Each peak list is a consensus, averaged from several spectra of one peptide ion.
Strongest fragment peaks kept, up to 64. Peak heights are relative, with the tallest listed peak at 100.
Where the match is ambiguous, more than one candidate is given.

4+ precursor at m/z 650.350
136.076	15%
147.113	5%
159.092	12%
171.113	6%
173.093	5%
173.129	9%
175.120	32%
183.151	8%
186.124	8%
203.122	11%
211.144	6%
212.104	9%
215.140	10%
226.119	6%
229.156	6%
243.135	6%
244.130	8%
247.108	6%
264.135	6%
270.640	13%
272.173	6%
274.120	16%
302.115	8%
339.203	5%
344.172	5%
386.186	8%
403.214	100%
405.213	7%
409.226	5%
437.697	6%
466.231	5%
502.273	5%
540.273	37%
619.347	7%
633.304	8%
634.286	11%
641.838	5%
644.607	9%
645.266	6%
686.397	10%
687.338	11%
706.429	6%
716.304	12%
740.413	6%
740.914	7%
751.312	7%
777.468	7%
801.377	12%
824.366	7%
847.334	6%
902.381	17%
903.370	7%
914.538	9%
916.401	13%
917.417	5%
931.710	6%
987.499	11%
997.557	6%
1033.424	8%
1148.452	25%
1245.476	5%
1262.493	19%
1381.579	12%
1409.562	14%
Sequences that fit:
* QYLSIGN[Deamidated]QTILEHSVHALLAHPR, 90%
Mods: deamidation on N7
Chemical formula: C116H184N34O34
Monoisotopic mass: 2597.3714 Da
Share of listed intensity explained: 19%
Protein: 2-C-methyl-D-erythritol 4-phosphate cytidylyltransferase (ispD, Q46893)
Protein positions: 28-50
Organism: Escherichia coli
Order not fixed by the main ion series: Q1-L3, S4-I5, G6-I10, L11-E12, H13-V15, L18-A20
Fragment matches:
175.120: y1
272.173: y2
409.226: y3
706.429: y6
777.468: y7
914.538: y8
619.347: y11²⁺
740.413: y13²⁺
997.557: y18²⁺
405.213: b3
274.120: b2-H2O
264.135: a2
136.076: imm. Y
740.914: y13²⁺ 13C

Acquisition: The sample is from Escherichia coli. The spectra were recorded with HCD fragmentation.